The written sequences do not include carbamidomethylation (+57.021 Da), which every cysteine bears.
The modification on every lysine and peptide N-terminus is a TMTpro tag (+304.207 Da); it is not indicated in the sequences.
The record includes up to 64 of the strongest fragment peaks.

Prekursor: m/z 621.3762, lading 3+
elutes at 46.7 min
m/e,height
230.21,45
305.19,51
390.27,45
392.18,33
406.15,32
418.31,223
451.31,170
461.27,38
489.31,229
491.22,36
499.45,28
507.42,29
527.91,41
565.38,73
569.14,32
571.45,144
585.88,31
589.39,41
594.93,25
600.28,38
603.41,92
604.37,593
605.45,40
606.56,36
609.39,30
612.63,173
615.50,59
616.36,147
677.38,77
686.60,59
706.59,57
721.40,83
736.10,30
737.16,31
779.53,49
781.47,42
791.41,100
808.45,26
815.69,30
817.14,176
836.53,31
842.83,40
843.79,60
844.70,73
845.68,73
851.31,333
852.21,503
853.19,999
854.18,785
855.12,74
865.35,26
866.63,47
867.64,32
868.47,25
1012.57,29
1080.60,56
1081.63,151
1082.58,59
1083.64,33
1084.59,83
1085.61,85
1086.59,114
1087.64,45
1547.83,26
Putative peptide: SVTESGNKK (confidence 0.90)
PTMs: only the fixed ones
Molecular formula: C62[13C]21H143N15[15N]6O25
Precursor mass error: -1.2 ppm
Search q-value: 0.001
Taxon: Homo sapiens
Order not fixed by the main ion series: T3-E4, N7-K8
Marked peaks:
418.31 → y6-H2O+++
451.31 → y1+
571.45 → y5++
721.40 → b4+
615.50 → precursor-H2O+++
686.60 → y7++
706.59 → b8++
866.63 → y2-NH3+
527.91 → y4++
392.18 → b1+
867.64 → y2-NH3+ M+1
736.10 → y8++
499.45 → y3++
865.35 → b6+
808.45 → b5+

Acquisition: The sample was prepared from Homo sapiens. The sample: strain: HEK293; material: streptavidin pulldown of cell lysate; extract: biotinylated proteins (BASU proximity labelling, streptavidin enrichment); mixed conditions: ZIKV sfRNA-BoxB or control RNA motif, Zika virus or mock infection. Protein cleavage by trypsin. MS instrument: Q Exactive HF | fragmentation: CID. MS2 resolution: low (0.5 m/z tolerance).